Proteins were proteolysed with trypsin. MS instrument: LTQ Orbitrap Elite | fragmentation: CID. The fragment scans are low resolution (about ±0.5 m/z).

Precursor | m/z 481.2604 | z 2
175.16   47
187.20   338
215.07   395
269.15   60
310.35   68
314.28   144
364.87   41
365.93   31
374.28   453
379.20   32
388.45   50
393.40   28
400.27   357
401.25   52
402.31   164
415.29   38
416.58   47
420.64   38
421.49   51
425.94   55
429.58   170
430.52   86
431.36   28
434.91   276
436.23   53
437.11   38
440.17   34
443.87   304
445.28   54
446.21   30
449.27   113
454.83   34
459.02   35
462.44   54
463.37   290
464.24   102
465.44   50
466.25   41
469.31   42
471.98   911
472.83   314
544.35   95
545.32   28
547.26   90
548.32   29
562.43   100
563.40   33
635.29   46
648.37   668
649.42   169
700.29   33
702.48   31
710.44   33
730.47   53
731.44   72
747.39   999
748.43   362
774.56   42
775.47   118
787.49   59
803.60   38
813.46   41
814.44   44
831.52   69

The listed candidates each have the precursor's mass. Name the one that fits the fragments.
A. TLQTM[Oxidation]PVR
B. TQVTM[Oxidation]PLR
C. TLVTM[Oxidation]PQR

Candidate C: TLVTM[Oxidation]PQR. Matched b and y ion counts: 8 for A, 3 for B and 12 for C.

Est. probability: 0.99
Fragment annotation:
y1+ 175.16
a2+ 187.20
b2+ 215.07
b3+ 314.28
y6++ 374.28
y3+ 400.27
y3+ iso1 401.25
b4+ 415.29
precursor-H2O++ 471.98
b5-H2O+ 544.35
b5-H2O+ iso1 545.32
y4+ 547.26
y4+ iso1 548.32
b5+ 562.43
b5+ iso1 563.40
y5+ 648.37
y5+ iso1 649.42
y6-NH3+ 730.47
y6+ 747.39
y6+ iso1 748.43
b7+ 787.49